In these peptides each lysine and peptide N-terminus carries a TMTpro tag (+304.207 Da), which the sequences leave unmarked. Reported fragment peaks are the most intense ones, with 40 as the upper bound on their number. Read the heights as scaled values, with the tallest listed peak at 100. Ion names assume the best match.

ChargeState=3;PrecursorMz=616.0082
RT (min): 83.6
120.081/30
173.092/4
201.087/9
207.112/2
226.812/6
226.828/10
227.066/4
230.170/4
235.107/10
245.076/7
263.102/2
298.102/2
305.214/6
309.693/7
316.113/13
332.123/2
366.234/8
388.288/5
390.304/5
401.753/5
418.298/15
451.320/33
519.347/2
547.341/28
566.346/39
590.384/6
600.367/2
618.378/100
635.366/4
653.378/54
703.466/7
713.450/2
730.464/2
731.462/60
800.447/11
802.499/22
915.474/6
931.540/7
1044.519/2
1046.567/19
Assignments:
451.320	y1 +K
566.346	y2 +D
653.378	y3 +S
800.447	y4 +F
915.474	y5 +D
1044.519	y6 +E
418.298	b1 +I
547.341	b2 +E
618.378	b3 +A
731.462	b4 +L
802.499	b5 +A
931.540	b6 +E
1046.567	b7 +D
635.366	y3-H2O
600.367	b3-H2O
713.450	b4-H2O
390.304	a1
519.347	a2
590.384	a3
703.466	a4
173.092	EA-CO internal
201.087	EA internal
207.112	FS-CO internal
227.066	ED-H2O internal
235.107	FS internal
245.076	ED internal
263.102	DF internal
298.102	AED-H2O internal
316.113	AED internal
120.081	imm F
305.214	intact tag
Peptide matches:
1. IEALAEDFSDK - 99%
Modifications: only the fixed ones | Elemental formula: C70[13C]14H134N14[15N]4O27 | Precursor mass error: +0.6 ppm | Cleavages seen: 10 of 10 | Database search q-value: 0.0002

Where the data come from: Digest: trypsin. Instrument for these spectra: Orbitrap Fusion Lumos.